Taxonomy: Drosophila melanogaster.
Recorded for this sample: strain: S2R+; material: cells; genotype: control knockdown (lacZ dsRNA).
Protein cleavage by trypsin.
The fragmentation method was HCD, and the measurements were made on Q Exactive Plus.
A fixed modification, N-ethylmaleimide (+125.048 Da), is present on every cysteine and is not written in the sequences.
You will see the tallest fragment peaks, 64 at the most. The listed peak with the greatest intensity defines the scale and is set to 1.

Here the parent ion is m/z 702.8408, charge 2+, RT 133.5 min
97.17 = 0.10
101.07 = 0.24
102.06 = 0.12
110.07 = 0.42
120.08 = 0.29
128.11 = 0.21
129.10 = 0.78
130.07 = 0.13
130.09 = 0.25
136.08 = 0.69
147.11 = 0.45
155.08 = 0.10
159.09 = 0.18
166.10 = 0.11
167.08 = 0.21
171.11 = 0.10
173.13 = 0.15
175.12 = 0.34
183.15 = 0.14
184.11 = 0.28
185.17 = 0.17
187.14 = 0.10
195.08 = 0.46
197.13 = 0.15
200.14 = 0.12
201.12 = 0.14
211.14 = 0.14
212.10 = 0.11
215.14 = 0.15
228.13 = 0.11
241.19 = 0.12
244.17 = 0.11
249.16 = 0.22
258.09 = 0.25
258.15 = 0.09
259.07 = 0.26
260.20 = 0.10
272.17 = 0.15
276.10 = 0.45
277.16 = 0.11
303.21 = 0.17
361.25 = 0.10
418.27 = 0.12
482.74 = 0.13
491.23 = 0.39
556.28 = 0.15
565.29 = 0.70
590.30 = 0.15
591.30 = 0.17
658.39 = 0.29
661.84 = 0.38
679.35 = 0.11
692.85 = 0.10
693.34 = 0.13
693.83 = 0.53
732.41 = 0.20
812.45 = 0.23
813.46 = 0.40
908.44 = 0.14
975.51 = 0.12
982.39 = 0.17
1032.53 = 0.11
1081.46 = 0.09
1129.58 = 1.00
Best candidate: QM[Oxidation]PGGWWQGTLK
How sure: 0.99
Monoisotopic mass: 1403.6656 Da | Precursor error: +1.0 ppm | Species: Drosophila melanogaster | Measured neutral mass: 1403.667 Da
Assigned peaks: a(1) at 101.07, y(1)-H2O at 129.10, y(1)-NH3 at 130.09, y(1) at 147.11, imm. W at 159.09, b(2)-CH4SO at 212.10, b(2)-H2O at 258.09, b(2)-NH3 at 259.07, y(2) at 260.20, b(2) at 276.10, y(3) at 361.25, y(4) at 418.27, y(10)²⁺ at 565.29, parent-H2O²⁺ at 693.83, y(6) at 732.41, y(8) at 975.51, y(9) at 1032.53, y(10) at 1129.58